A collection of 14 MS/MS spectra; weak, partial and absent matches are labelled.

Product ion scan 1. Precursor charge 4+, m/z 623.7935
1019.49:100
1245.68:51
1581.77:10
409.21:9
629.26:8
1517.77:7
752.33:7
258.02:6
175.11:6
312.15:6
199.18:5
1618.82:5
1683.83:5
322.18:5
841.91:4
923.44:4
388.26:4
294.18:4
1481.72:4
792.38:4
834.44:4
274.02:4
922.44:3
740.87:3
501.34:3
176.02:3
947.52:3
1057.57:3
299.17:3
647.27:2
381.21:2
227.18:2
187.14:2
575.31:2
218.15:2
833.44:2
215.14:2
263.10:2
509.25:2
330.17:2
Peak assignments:
mz,ion
218.15,y2+
388.26,y4+
501.34,y5+
575.31,y10++
740.87,y13++
1581.77,y14+
841.91,y15++
923.44,y16++
647.27,b6+
1517.77,y14-CH4SO+
1618.82,y15-CH4SO+
629.26,b6-H2O+
Best hit: QAAFDNYTTTDDHGM(+15.99)H(+57.02)IIGLAK
How sure: 20%
Other possibilities: QAAFDNYTTTDDH(+57.02)GM(+15.99)HIIGLAK [15%]
Same sequence; the site is what is uncertain.

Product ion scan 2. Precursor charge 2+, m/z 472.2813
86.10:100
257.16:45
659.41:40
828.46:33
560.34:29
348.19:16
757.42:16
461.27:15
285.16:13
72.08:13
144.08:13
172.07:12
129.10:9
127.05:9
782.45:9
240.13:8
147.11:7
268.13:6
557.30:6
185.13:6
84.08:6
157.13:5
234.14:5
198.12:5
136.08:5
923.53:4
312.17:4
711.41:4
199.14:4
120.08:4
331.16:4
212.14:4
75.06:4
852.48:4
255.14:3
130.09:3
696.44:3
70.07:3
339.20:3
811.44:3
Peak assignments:
mz,ion
147.11,y1+
234.14,y2+
348.19,y3+
461.27,y4+
560.34,y5+
659.41,y6+
172.07,b1+
285.16,b2+
129.10,y1-H2O+
130.09,y1-NH3+
331.16,y3-NH3+
268.13,b2-NH3+
144.08,a1+
257.16,a2+
199.14,int VV
72.08,imm V
84.08,imm K-NH3
86.10,imm L/I
Best hit: (+57.02)-NLVVINSK
How sure: 85%
Molecular formula: C41H74N12O13
Precursor error: -1.9 ppm
Matched intensity: 70%

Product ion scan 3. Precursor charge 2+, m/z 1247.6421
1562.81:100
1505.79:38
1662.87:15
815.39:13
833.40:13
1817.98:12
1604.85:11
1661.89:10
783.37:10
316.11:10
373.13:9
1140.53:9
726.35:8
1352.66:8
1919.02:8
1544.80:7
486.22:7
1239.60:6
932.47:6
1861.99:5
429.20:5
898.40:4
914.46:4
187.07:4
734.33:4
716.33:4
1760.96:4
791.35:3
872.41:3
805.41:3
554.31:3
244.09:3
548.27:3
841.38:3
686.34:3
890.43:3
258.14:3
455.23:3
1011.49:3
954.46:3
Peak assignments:
mz,ion
455.23,y4+
554.31,y5+
726.35,y6+
783.37,y7+
898.40,y8+
1011.49,y9+
1140.53,y10+
1239.60,y11+
1352.66,y12+
1562.81,y14+
1661.89,y15+
1760.96,y16+
1817.98,y17+
1919.02,y18+
187.07,b2+
316.11,b3+
429.20,b4+
734.33,b7+
833.40,b8+
932.47,b9+
1544.80,y14-H2O+
716.33,b7-H2O+
815.39,b8-H2O+
914.46,b9-H2O+
805.41,a8+
258.14,int TGV
Best hit: GEELFTGVVPILVELDGD(+57.02)VNGHK
How sure: 55%
Other possibilities: GEELFTGVVPILVE(+57.02)LDGDVNGHK [10%]; GEELFTGVVPILVELD(+57.02)GDVNGHK [10%]
Same sequence; the site is what is uncertain.

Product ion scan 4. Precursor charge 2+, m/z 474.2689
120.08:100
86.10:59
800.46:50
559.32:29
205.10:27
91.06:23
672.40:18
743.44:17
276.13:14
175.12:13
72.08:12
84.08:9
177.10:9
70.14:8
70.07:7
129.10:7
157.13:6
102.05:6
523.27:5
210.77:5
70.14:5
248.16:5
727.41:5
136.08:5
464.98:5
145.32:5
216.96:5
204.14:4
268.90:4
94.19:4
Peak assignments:
mz,ion
175.12,y1+
559.32,y4+
672.40,y5+
743.44,y6+
800.46,y7+
205.10,b2+
276.13,b3+
177.10,a2+
72.08,imm V
86.10,imm L/I
120.08,imm F
Best hit: FGALD(+57.02)LVR
How sure: 70%

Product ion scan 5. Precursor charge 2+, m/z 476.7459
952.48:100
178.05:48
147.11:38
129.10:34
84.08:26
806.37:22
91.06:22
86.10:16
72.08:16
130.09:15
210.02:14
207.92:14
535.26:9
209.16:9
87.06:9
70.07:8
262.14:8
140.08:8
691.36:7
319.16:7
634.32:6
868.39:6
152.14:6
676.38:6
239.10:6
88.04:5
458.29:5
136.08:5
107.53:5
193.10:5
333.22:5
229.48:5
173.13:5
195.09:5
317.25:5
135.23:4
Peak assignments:
mz,ion
147.11,y1+
262.14,y2+
319.16,y3+
535.26,b4+
634.32,b5+
691.36,b6+
806.37,b7+
129.10,y1-H2O+
130.09,y1-NH3+
952.48,parent+
72.08,imm V
84.08,imm K-NH3
88.04,imm D
136.08,imm Y
Best hit: (+57.02)-RYASVGDK
How sure: 55%

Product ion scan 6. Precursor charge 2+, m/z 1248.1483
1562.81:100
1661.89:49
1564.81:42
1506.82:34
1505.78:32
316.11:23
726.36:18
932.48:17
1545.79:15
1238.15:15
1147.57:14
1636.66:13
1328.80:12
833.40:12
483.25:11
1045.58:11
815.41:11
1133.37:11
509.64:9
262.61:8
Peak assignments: -
Best hit: unidentified

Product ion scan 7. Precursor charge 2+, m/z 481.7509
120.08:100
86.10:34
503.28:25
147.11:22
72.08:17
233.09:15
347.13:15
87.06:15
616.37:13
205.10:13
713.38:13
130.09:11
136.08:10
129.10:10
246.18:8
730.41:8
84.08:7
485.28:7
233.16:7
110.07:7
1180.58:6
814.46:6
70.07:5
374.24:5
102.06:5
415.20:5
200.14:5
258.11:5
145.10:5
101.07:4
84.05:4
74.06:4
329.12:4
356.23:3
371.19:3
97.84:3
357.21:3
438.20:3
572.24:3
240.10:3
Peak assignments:
mz,ion
147.11,y1+
246.18,y2+
374.24,y3+
503.28,y4+
616.37,y5+
730.41,y6+
233.09,b2+
347.13,b3+
129.10,y1-H2O+
130.09,y1-NH3+
356.23,y3-H2O+
357.21,y3-NH3+
485.28,y4-H2O+
713.38,y6-NH3+
329.12,b3-H2O+
572.24,b5-NH3+
205.10,a2+
240.10,int EQ-H2O
258.11,int EQ
371.19,int IEQ
72.08,imm V
84.05,imm E-H2O
84.08,imm K-NH3
86.10,imm L/I
87.06,imm N
101.07,imm Q
102.06,imm E
120.08,imm F
Best hit: (+27.99)-GFNIEQVK
How sure: 85%
Molecular formula: C43H67N11O14
Precursor error: +0.4 ppm
Matched intensity: 85%

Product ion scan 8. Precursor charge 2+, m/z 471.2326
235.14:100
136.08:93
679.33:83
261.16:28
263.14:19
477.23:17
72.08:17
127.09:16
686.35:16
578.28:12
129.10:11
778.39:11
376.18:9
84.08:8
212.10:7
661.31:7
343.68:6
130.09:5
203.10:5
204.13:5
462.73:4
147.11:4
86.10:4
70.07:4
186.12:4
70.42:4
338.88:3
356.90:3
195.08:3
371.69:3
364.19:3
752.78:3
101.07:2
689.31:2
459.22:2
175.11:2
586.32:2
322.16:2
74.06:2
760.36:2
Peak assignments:
mz,ion
147.11,y1+
204.13,y2+
376.18,y3+
477.23,y4+
578.28,y5+
679.33,y6+
778.39,y7+
263.14,b2+
364.19,b3+
129.10,y1-H2O+
130.09,y1-NH3+
186.12,y2-H2O+
459.22,y4-H2O+
661.31,y6-H2O+
235.14,a2+
175.11,int TT-CO
203.10,int TT
72.08,imm V
74.06,imm T
84.08,imm K-NH3
136.08,imm Y
Best hit: YVTTTD(+57.02)GK
How sure: 75%

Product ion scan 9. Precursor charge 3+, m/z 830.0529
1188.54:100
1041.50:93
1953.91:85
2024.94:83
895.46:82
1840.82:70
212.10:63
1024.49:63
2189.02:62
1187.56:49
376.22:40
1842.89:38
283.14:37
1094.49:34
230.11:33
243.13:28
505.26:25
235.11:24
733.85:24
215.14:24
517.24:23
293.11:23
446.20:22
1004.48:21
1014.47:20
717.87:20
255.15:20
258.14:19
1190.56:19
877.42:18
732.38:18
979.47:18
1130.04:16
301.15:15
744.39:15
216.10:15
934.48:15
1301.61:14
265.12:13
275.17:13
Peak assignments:
mz,ion
275.17,y2+
376.22,y3+
505.26,y4+
732.38,y6+
895.46,y7+
1024.49,y8+
1187.56,y9+
1840.82,y15+
1953.91,y16+
2024.94,y17+
1094.49,y18++
1130.04,y19++
230.11,b3+
301.15,b4+
1188.54,b12+
1301.61,b13+
258.14,y2-NH3+
1004.48,y17-NH3++
212.10,b3-H2O+
283.14,b4-H2O+
446.20,b5-H2O+
517.24,b6-H2O+
215.14,int LE-CO
216.10,int TN
235.11,int AY
243.13,int LE
265.12,int YE-CO
293.11,int YE
Best hit: AGTAYAISTNTDIYEYNLETQK plus a sodium ion in place of a proton (+21.982 Da), site not determined
How sure: 90%

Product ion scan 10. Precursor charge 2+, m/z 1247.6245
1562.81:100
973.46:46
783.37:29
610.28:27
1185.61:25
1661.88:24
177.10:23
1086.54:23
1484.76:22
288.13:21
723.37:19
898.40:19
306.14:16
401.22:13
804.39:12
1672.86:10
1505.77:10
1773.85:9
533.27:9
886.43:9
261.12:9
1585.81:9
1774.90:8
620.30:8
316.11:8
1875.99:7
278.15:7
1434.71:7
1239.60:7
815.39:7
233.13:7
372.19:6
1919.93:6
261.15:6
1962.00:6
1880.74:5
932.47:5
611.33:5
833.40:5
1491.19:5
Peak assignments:
mz,ion
261.15,y2+
610.28,y5+
723.37,y6+
886.43,y7+
973.46,y8+
1086.54,y9+
1185.61,y10+
1484.76,y13+
1585.81,y14+
306.14,b2+
533.27,b4+
620.30,b5+
372.19,y3-H2O+
288.13,b2-H2O+
401.22,b3-H2O+
804.39,b7-H2O+
177.10,a1+
278.15,a2+
Best hit: (+57.02)-FTLNSTTSTGEIVISYLGYENK
How sure: 70%

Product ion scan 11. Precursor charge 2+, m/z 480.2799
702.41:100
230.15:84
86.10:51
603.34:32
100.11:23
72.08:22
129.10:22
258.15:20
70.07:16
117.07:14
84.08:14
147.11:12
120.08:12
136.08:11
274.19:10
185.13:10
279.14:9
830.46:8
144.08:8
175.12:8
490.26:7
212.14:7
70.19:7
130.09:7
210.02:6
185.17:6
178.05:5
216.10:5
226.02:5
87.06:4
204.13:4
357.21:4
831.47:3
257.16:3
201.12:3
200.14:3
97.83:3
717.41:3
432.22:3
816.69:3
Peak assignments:
mz,ion
175.12,y1+
274.19,y2+
490.26,y4+
603.34,y5+
702.41,y6+
258.15,b2+
357.21,b3+
257.16,y2-NH3+
117.07,a1+
230.15,a2+
201.12,int IS
72.08,imm V
86.10,imm L/I
Best hit: (+57.02)-SIVISEVR
How sure: 70%

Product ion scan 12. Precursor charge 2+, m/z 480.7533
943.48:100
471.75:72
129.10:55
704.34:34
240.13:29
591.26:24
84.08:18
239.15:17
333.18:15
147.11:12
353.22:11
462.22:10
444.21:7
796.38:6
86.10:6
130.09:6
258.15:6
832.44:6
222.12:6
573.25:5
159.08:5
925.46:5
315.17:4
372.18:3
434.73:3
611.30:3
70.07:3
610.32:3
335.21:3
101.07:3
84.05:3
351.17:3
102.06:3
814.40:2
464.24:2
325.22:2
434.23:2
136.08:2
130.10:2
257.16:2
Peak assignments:
mz,ion
147.11,y1+
333.18,y2+
462.22,y3+
591.26,y4+
704.34,y5+
832.44,y6+
257.16,b2+
814.40,b6+
129.10,y1-H2O+
130.09,y1-NH3+
315.17,y2-H2O+
444.21,y3-H2O+
573.25,y4-H2O+
239.15,b2-H2O+
240.13,b2-NH3+
353.22,b3-NH3+
610.32,b5-H2O+
611.30,b5-NH3+
796.38,b6-H2O+
101.07,a1+
471.75,parent-H2O++
372.18,int IEE
84.05,imm E-H2O
84.08,imm K-NH3
86.10,imm L/I
102.06,imm E
Best hit: QKIEEE(+57.02)K
How sure: 75%

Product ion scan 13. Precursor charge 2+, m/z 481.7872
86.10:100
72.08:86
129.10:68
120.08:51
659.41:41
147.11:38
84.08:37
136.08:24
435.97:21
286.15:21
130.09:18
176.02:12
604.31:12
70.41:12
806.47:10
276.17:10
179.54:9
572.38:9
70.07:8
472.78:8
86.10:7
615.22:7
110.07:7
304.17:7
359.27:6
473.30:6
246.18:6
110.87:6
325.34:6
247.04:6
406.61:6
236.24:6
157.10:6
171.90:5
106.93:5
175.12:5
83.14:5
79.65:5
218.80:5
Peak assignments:
mz,ion
147.11,y1+
246.18,y2+
359.27,y3+
572.38,y5+
659.41,y6+
157.10,b1+
304.17,b2+
604.31,b5+
130.09,y1-NH3+
286.15,b2-H2O+
129.10,a1+
276.17,a2+
472.78,parent-H2O++
72.08,imm V
84.08,imm K-NH3
86.10,imm L/I
120.08,imm F
Best hit: (+27.99)-KFSVNLVK
How sure: 90%
Molecular formula: C45H75N11O12
Precursor error: +0.2 ppm
Matched intensity: 74%

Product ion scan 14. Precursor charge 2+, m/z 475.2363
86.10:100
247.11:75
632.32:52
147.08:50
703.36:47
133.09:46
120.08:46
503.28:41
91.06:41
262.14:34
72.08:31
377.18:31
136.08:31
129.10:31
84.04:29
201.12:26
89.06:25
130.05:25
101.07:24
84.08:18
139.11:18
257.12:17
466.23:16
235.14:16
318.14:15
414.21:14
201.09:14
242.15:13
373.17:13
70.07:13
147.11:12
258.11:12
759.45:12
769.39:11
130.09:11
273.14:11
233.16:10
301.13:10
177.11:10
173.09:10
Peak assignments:
mz,ion
147.11,y1+
262.14,y2+
503.28,y4+
632.32,y5+
703.36,y6+
247.11,b2+
318.14,b3+
129.10,y1-H2O+
130.09,y1-NH3+
373.17,y3-NH3+
466.23,parent-H2O++
173.09,int AE-CO
201.09,int AE
242.15,int LQ
84.04,imm E-H2O
84.08,imm K-NH3
86.10,imm L/I
101.07,imm Q
120.08,imm F
Best hit: (+27.99)-FAAELQDK
How sure: 80%

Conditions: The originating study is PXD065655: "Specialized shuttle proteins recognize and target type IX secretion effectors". The sample is from Flavobacterium johnsoniae. Cleavage enzyme: trypsin. The measurements were made on Q Exactive Plus. Processing: isotope clusters collapsed and converted to charge 1; other peaks left as measured.